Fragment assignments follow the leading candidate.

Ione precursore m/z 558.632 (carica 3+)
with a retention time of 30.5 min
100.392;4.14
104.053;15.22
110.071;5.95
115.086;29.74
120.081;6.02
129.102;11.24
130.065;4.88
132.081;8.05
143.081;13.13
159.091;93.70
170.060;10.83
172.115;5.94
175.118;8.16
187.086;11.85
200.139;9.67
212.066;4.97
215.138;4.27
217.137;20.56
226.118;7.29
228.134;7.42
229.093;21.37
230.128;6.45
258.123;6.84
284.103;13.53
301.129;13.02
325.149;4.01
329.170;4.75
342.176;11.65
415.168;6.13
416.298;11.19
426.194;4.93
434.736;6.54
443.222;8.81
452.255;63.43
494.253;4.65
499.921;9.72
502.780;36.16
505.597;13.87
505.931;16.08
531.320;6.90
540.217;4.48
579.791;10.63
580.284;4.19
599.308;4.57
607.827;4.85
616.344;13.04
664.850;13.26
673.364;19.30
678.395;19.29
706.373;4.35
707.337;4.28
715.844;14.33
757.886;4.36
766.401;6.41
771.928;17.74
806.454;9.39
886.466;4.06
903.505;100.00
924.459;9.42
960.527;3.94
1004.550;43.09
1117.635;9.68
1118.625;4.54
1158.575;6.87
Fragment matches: 903.51 is y7, 159.09 is Imm-W, 452.26 is y7(2+), 1004.55 is y8, 502.78 is y8(2+), 115.09 is a2, 229.09 is int. NN, 673.36 is y11(2+), 678.40 is y5, 664.85 is y11-NH3(2+), 143.08 is b2, 616.34 is y10(2+), 301.13 is int. WN, 342.18 is int. NNI, 416.30 is y3, 1117.64 is y9, 200.14 is y3-NH3(2+), 806.45 is y6, 443.22 is int. NNIT, 175.12 is y1, 228.13 is int. NI, 226.12 is int. PQ, 531.32 is y4, 258.12 is int. AW, 230.13 is int. AW-CO, 766.40 is y12(2+), 120.08 is Imm-F, 607.83 is y10-NH3(2+), 540.22 is b5-NH3, 757.89 is y12-NH3(2+), 215.14 is int. IT
Best hit: AAWNNITPQFDKLR
Estimated probability: 99%
Elemental formula: C76H116N22O21
Theoretical neutral mass: 1672.8685 Da
Bonds covered: 11 of 13
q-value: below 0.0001
Protein: Protein translocase subunit SecA (secA, B2UPV6)
Organism: Akkermansia muciniphila
Neutral mass: 1672.874 Da

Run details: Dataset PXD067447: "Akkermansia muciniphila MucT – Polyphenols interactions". This one is from Akkermansia muciniphila ATCC BAA-835. Recorded for this sample: strain: MucT (ATCC BAA-835); material: cells; medium: basal medium; treatment: vehicle control; time: 21 h. The peptides result from digestion with trypsin. Peptides were fragmented with HCD and the spectra were recorded on Orbitrap Exploris 480.